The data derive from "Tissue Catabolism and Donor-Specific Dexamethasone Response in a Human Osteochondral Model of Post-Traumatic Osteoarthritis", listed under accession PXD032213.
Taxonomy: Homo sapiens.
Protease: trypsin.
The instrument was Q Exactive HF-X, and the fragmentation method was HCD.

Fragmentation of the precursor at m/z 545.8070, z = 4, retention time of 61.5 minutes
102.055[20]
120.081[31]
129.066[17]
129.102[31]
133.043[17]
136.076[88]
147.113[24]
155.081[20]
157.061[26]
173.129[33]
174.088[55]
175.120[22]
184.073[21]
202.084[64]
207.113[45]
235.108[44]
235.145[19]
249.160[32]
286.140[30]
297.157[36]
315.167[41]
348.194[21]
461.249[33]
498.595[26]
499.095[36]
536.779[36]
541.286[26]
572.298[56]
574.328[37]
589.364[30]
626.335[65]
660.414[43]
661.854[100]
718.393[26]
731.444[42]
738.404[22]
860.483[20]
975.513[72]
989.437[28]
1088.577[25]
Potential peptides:
#1 LSLHHNELQALPGPVLSQAR 90%
Modified residues: none; Calculated mass: 2179.1862 Da; Error: +5.8 ppm; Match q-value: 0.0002; Source protein: Chondroadherin-like protein (CHADL, Q6NUI6); Organism: Homo sapiens; Observed mass: 2179.199 Da; Order not shown by the fragments: L1-Q9, L11-V15, S17-A19
Fragment assignments: {"y1": 175.120, "y4": 461.249, "y5": 574.328, "b9 2+": 536.779, "b10 2+": 572.298, "b16 2+": 860.483, "a2": 173.129, "imm. E": 102.055}